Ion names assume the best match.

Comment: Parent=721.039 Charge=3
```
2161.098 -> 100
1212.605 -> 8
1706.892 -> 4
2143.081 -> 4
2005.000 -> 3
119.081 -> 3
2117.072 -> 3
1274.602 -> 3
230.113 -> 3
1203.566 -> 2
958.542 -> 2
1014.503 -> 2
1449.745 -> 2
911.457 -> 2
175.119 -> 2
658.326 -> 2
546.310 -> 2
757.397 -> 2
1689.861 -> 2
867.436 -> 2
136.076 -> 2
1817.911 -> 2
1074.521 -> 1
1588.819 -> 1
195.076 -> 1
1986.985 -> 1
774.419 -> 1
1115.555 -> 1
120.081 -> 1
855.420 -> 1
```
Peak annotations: 175.119 y1 +R, 546.310 y4 +TNR, 774.419 y6 +VE, 958.542 y8 +AL, 911.457 b8, 1074.521 b9 +Y, 1203.566 b10 +E, 1274.602 b11 +A, 1986.985 b17, 658.326 y5-NH3, 757.397 y6-NH3, 2161.098 parent, 136.076 immonium Y
Best candidate: VLN(-nh3)ETRSQYEALVETNRR
Match probability: 20%
Also possible: VLNETRSQ(-nh3)YEALVETNRR (prob. 15%); none of these (prob. 65%)
Observed mass: 2160.095 Da

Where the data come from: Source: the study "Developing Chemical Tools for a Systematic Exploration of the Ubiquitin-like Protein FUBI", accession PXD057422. This one is from Homo sapiens. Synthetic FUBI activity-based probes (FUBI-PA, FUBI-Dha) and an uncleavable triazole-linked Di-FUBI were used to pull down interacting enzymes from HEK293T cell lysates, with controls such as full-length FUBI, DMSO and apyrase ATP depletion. The sample: strain: HEK293T; material: cell lysate pulldown; extract: neutravidin affinity pulldown. Proteolytic enzyme: trypsin. MS instrument: Orbitrap Exploris 480. Where isotope peaks gave a fragment's charge, it was converted to its singly charged m/z.